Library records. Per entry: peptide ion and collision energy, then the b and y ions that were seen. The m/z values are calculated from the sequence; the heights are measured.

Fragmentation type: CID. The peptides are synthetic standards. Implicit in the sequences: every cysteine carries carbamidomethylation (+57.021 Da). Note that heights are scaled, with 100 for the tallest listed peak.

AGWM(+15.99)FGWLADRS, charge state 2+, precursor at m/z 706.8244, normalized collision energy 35
262.151 12 = y2
315.145 10 = b3
374.193 24 = y6 2+
377.178 16 = y3
448.215 38 = y4
462.181 26 = b4
476.238 6 = y8 2+
549.755 15 = y9 2+
561.299 51 = y5
609.249 26 = b5
642.795 78 = y10 2+
654.303 100 = b11 2+
666.270 9 = b6
671.306 46 = y11 2+
747.378 24 = y6
804.400 59 = y7
852.350 24 = b7
951.468 72 = y8
965.434 22 = b8
1036.471 16 = b9
1098.504 18 = y9
1151.498 9 = b10

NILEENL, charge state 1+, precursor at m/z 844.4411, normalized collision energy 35
246.145 1 = y2
341.218 24 = b3
375.187 7 = y3
470.261 48 = b4
504.230 24 = y4
599.304 100 = b5
617.314 59 = y5
713.346 92 = b6
730.398 6 = y6

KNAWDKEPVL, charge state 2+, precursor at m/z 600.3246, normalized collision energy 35
231.170 4 = y2
243.145 6 = b2
314.182 3 = b3
328.223 22 = y3
372.195 5 = b6 2+
436.717 3 = b7 2+
457.266 6 = y4
479.256 3 = y8 2+
485.243 14 = b8 2+
500.262 8 = b4
534.777 100 = b9 2+
536.277 18 = y9 2+
585.361 16 = y5
615.289 15 = b5
700.388 14 = y6
743.383 10 = b6
872.426 25 = b7
886.467 15 = y7
957.504 15 = y8
969.479 2 = b8
1068.547 2 = b9
1071.547 32 = y9

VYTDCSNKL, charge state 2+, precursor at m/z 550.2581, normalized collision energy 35
260.197 5 = y2
263.139 31 = b2
311.155 2 = y5 2+
364.187 11 = b3
374.240 6 = y3
419.192 15 = y7 2+
461.272 17 = y4
479.214 8 = b4
484.711 86 = b8 2+
500.724 16 = y8 2+
621.302 17 = y5
639.244 9 = b5
726.276 7 = b6
736.329 21 = y6
837.377 100 = y7
840.319 11 = b7
968.414 12 = b8
1000.440 3 = y8

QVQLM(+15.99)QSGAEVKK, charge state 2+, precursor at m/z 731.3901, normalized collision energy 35
275.208 29 = y2
374.276 43 = y3
503.319 14 = y4
553.797 29 = y10 2+
616.312 14 = b5
617.827 100 = y11 2+
631.377 29 = y6
658.337 14 = b12 2+
667.361 57 = y12 2+
718.409 43 = y7
846.468 29 = y8
959.461 14 = b9
993.503 43 = y9
1088.504 14 = b10
1106.587 43 = y10
1187.573 29 = b11
1234.646 29 = y11

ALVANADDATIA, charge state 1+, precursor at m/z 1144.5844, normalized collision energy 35
540.314 3 = b6
655.341 3 = b7
770.368 8 = b8
790.358 3 = y8
841.405 23 = b9
942.453 48 = b10
1055.537 100 = b11

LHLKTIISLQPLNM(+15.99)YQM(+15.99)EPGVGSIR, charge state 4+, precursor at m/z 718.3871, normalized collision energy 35
251.150 4 = b2
288.203 3 = y2
294.677 4 = y6 2+
340.559 1 = b9 3+
343.203 15 = y7 2+
353.734 1 = b6 2+
364.234 2 = b3
375.235 3 = y3
407.725 4 = y8 2+
410.276 5 = b7 2+
415.596 2 = b11 3+
432.257 28 = y4
453.792 5 = b8 2+
481.242 6 = y9 2+
491.305 3 = b13 3+
492.329 4 = b4
510.334 16 = b9 2+
531.325 7 = y5
540.316 18 = b14 3+
545.271 6 = y10 2+
574.364 81 = b10 2+
588.346 12 = y6
593.377 3 = b5
594.671 5 = b15 3+
622.890 8 = b11 2+
626.803 8 = y11 2+
637.357 8 = b16 3+
679.432 14 = b12 2+
685.399 91 = y7
686.369 71 = b17 3+
700.321 64 = y12 2+
706.461 17 = b6
729.383 5 = b18 3+
736.453 14 = b13 2+
757.342 7 = y13 2+
761.734 7 = b19 3+
780.741 9 = b20 3+
809.971 39 = b14 2+
814.442 58 = y8
819.545 10 = b7
832.771 5 = b22 3+
836.438 4 = y22 3+
861.782 7 = b23 3+
862.411 100 = y15 2+
874.133 7 = y23 3+
891.503 34 = b15 2+
899.477 7 = b24 3+
906.577 7 = b8
919.819 4 = y24 3+
926.440 18 = y16 2+
955.532 29 = b16 2+
961.477 30 = y9
982.982 3 = y17 2+
1019.661 7 = b9
1026.498 2 = y18 2+
1029.050 5 = b17 2+
1083.040 2 = y19 2+
1089.536 8 = y10
1093.571 28 = b18 2+
1147.720 13 = b10
1170.608 3 = b20 2+
1252.599 2 = y11
1254.153 1 = y22 2+

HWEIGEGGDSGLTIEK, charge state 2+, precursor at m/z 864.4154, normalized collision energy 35
276.155 3 = y2
324.146 35 = b2
389.239 4 = y3
453.188 14 = b3
490.287 12 = y4
491.207 1 = b9 2+
566.272 29 = b4
581.783 2 = y12 2+
603.371 5 = y5
619.775 2 = b12 2+
623.294 7 = b5
638.325 5 = y13 2+
660.393 5 = y6
670.299 4 = b13 2+
702.846 2 = y14 2+
726.841 1 = b14 2+
747.425 53 = y7
752.336 27 = b6
795.886 34 = y15 2+
809.358 9 = b7
919.473 12 = y9
976.495 48 = y10
981.406 38 = b9
1068.438 9 = b10
1105.537 18 = y11
1125.460 8 = b11
1162.559 95 = y12
1238.544 16 = b12
1275.643 71 = y13
1339.591 10 = b13
1404.685 100 = y14
1452.675 16 = b14
1581.718 15 = b15
1590.765 18 = y15

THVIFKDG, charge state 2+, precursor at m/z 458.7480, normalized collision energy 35
191.066 7 = y2
239.114 84 = b2
319.161 10 = y3
338.182 55 = b3
363.719 2 = b6 2+
408.224 31 = y7 2+
421.232 35 = b7 2+
451.266 12 = b4
466.230 12 = y4
579.314 52 = y5
598.335 17 = b5
678.382 100 = y6
726.430 7 = b6

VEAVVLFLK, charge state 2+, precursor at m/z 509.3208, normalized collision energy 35
229.118 42 = b2
260.197 2 = y2
300.155 15 = b3
399.224 12 = b4
407.265 9 = y3
459.787 1 = y8 2+
498.292 5 = b5
520.349 11 = y4
611.376 5 = b6
619.418 30 = y5
718.486 17 = y6
758.445 2 = b7
789.523 100 = y7
871.529 2 = b8
918.566 5 = y8

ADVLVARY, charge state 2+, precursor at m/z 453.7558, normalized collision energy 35
182.081 28 = y1
187.071 8 = b2
286.140 36 = b3
311.190 1 = y5 2+
338.182 18 = y2
360.724 16 = y6 2+
363.219 21 = b7 2+
399.224 48 = b4
409.219 87 = y3
418.237 3 = y7 2+
498.292 63 = b5
508.288 100 = y4
569.329 12 = b6
621.372 62 = y5
720.440 16 = y6
725.430 58 = b7

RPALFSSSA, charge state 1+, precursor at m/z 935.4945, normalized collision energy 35
264.119 2 = y3
325.198 21 = b3
351.151 17 = y4
438.282 22 = b4
498.219 29 = y5
585.351 11 = b5
672.383 21 = b6
682.341 3 = y7
759.415 25 = b7
779.393 30 = y8
846.447 100 = b8

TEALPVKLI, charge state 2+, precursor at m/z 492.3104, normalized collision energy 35
231.098 28 = b2
245.186 5 = y2
285.205 1 = y5 2+
302.135 31 = b3
341.747 1 = y6 2+
370.221 4 = b7 2+
373.281 4 = y3
415.219 56 = b4
426.763 9 = b8 2+
441.787 2 = y8 2+
472.349 2 = y4
569.402 100 = y5
611.340 4 = b6
682.486 9 = y6
739.435 7 = b7
753.523 34 = y7
852.519 7 = b8